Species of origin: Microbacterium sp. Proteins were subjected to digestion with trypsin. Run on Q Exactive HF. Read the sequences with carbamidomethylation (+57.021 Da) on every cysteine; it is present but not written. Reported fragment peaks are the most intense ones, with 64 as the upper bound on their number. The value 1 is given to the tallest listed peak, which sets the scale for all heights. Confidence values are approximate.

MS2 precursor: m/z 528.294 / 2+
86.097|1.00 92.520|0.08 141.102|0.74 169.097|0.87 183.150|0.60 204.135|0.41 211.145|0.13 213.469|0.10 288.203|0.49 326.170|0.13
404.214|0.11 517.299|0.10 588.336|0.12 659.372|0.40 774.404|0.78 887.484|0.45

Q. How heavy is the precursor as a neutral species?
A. The value is 1054.573 Da, the product of (m/z − 1.00728) and 2.

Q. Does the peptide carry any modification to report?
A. No modifications to list.

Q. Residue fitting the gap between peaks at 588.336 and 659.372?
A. The spacing of 71.036 matches alanine (A), whose residue mass is 71.037.

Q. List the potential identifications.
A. APIDAALAEGK [fairly high, 90%]

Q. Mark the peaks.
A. 86.097 immonium L/I, 141.102 a2, 169.097 b2, 183.150 int. PI-CO, 204.135 y2, 211.145 int. PI, 326.170 int. PID, 404.214 y4, 517.299 y5, 588.336 y6, 659.372 y7, 774.404 y8, 887.484 y9

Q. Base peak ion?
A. At m/z 86.097 the ion is immonium L/I, which denotes the immonium ion of leucine or isoleucine.